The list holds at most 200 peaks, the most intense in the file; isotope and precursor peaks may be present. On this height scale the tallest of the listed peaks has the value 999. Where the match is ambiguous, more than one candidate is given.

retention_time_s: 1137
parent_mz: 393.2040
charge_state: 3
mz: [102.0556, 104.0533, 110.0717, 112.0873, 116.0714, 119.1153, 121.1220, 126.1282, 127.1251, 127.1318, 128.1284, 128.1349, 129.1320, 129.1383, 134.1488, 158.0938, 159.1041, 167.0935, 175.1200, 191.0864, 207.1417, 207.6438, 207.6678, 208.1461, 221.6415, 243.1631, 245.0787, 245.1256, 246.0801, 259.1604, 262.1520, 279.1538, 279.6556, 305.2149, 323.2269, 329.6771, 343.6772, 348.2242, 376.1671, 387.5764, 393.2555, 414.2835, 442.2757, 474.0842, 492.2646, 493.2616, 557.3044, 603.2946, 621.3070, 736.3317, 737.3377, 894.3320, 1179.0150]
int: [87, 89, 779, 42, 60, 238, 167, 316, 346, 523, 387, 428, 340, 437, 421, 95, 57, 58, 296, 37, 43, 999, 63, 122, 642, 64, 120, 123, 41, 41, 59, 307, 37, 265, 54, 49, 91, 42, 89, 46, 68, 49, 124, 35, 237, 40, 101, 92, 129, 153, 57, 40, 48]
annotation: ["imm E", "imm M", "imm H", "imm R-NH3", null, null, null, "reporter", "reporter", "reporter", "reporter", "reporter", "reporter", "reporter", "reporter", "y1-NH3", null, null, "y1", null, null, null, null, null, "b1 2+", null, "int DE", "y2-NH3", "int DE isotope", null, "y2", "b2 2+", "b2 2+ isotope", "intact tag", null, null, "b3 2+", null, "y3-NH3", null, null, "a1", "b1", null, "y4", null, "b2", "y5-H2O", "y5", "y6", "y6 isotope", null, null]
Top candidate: [TMTpro]-HDEVMSR
Assignment confidence: 0.99
Other candidates: nothing close
Precursor mass error: +1.7 ppm
Share of listed intensity explained: 75%
Cleavages seen: 5 of 6
Source protein: Peptide-N(4)-(N-acetyl-beta-glucosaminyl)asparagine amidase (Ngly1, Q9JI78)
Taxon: Mus musculus
Precursor neutral mass: 1176.590 Da

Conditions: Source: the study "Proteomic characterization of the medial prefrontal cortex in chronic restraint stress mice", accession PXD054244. The sample originates from Mus musculus. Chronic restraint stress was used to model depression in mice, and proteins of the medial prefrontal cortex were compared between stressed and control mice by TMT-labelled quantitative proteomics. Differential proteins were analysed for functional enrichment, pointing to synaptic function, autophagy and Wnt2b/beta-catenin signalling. Experimental condition: material: medial prefrontal cortex. The proteins had been digested by trypsin. For these measurements the instrument was Orbitrap Fusion Lumos.